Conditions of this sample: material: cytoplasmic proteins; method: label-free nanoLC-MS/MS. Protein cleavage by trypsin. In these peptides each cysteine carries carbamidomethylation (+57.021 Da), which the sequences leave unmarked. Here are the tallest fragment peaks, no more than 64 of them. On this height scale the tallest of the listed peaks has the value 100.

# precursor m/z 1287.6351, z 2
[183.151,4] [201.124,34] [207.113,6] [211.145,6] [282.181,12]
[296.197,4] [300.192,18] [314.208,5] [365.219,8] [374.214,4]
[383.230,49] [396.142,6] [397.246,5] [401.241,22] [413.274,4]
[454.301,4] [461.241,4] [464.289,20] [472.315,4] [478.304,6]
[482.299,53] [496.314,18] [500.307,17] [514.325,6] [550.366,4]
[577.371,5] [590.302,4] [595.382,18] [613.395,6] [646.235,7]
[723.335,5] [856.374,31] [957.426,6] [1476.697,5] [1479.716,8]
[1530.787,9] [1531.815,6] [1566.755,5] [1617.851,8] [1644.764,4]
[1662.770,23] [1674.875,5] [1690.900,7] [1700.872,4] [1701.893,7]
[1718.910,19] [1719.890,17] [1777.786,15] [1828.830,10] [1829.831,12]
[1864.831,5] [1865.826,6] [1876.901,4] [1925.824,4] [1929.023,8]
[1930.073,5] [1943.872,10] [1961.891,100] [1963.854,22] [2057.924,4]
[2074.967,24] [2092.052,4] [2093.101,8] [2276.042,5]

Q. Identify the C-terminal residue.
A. D, that is, aspartate.

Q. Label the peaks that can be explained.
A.
ion	m/z
internal-LP-CO	183.151
b2	201.124
internal-LP	211.145
b3-H2O	282.181
internal-TVL-H2O	296.197
b3	300.192
internal-TVL	314.208
b4-H2O	383.230
y3	396.142
internal-VLPS	397.246
b4	401.241
internal-PLYS	461.241
a5	472.315
b5-H2O	482.299
b5	500.307
b6-H2O	595.382
b6	613.395
y5	646.235
internal-PLYSFD	723.335
y7	856.374
y8	957.426
y12	1476.697
b15	1617.851
y14-H2O	1644.764
y14	1662.770
a16	1690.900
b16-H2O	1700.872
b16-NH3	1701.893
b16	1718.910
y15	1777.786
y16	1864.831
y16 isotope	1865.826
b18	1929.023
y17-H2O	1943.872
y17	1961.891
y18-NH3	2057.924
y18	2074.967

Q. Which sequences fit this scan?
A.
1) TVVTVLPSN[+0.9840]GERYLSTPLYSFDD | 99%

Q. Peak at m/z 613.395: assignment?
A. The ion observed at m/z 613.395 is b6. It represents the first 6 residues (TVVTVL), charge 1+.

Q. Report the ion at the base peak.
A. What appears at m/z 1961.891 is y17, namely the last 17 residues (PSNGERYLSTPLYSFDD), charge 1+.

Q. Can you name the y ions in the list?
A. y3, y5, y7, y8, y12, y14, y15, y16, y17 and y18.